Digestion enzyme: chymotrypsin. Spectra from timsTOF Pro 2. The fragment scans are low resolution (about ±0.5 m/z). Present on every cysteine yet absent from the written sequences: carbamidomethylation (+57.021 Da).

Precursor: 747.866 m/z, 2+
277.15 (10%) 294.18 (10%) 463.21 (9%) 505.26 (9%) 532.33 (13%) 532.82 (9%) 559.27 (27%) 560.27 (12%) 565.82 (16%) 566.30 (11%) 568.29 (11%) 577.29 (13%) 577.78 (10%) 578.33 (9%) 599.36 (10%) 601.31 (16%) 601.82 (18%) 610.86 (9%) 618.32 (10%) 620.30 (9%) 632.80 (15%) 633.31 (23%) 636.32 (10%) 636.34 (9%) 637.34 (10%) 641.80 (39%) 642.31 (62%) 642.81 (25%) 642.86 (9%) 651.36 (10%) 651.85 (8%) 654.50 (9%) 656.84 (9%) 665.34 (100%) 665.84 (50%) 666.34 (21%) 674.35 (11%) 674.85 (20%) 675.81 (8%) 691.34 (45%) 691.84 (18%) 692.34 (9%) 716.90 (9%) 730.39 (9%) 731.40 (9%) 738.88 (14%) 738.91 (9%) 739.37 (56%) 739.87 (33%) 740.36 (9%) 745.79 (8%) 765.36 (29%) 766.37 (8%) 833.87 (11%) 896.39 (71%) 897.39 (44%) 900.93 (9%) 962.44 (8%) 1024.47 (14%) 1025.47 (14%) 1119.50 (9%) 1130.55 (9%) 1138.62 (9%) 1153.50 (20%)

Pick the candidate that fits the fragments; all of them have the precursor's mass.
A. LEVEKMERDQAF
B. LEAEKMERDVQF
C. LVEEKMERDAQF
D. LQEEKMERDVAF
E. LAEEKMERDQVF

Choice C, LVEEKMERDAQF. Matched b and y ions per candidate: 12 for A, 5 for B, 15 for C, 2 for D and 3 for E.

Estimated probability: 99%
Annotation: b11++ 665.34, y7 896.39, y11++ 691.34, y7 isotope 897.39, y10++ 641.80, y6 765.36, y9 1153.50, parent-H2O++ 738.88, y8 1024.47, y9++ 577.29, y2 294.18, y5-H2O 618.32, y5 636.32, b5 599.36, y2-NH3 277.15, y4-NH3 463.21, b6 730.39, b9 1130.55, y6 isotope 766.37